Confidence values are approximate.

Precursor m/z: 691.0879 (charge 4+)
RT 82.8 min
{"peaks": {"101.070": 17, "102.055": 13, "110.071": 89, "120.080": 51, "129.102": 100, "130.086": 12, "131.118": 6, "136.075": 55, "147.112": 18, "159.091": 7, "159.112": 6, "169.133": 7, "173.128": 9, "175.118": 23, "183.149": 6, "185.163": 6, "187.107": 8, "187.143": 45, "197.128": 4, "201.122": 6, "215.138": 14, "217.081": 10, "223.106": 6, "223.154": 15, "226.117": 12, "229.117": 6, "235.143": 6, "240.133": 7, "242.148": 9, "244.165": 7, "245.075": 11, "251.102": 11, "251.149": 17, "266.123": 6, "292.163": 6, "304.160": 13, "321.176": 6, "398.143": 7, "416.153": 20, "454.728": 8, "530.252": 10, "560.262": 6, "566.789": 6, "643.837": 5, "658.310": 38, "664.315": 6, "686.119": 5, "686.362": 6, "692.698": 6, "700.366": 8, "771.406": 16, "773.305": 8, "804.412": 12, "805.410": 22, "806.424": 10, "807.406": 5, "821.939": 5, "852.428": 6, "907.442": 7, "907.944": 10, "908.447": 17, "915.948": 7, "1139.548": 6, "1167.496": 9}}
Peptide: DYHLDEFEANKILHQHLGAPEER, probable
Modified residues: none
Chemical formula: C122H181N35O39
Precursor mass error: -1.1 ppm
Explained intensity: 55%
Bond coverage: 10 of 22
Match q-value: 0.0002
Source protein: Myoferlin (Myof, Q69ZN7)
Location: 1691-1713
Neutral mass: 2760.322 Da
Order not fixed by the main ion series: D1-H3, L4-E6, F7-K11, L13-Q15, G18-A19, P20-E21
Fragment annotation: Q immonium 101.070, E immonium 102.055, H immonium 110.071, F immonium 120.080, Y immonium 136.075, y1 175.118, internal LD-CO 201.122, internal DE-CO 217.081, internal HL-CO 223.154, internal GAP 226.117, internal LD 229.117, internal LGA 242.148, internal DE 245.075, a2 251.102, internal HL 251.149, internal HQ 266.123, y2 304.160, b3-H2O 398.143, b3 416.153, y8²⁺ 454.728, y4 530.252, y11²⁺ 643.837, y6 658.310, b16³⁺ 664.315, y12²⁺ 700.366, y7 771.406, b6 773.305, y8 908.447

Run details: Organism: Mus musculus. Proteomic profiling of small extracellular vesicles secreted by maturing osteoclasts differentiated from the mouse RAW264.7 cell line with RANKL and M-CSF. A single run of the vesicle fraction was analyzed to catalogue vesicle proteins. Recorded for this sample: strain: RAW264.7; material: small extracellular vesicles from maturing osteoclasts; treatment: RANKL 100 ng/mL and M-CSF 10 ng/mL; medium: alpha-MEM with 10% FBS; extract: 100,000 g pellet, tryptic digest. Digestion protease: trypsin. Note that the instrument was Q Exactive.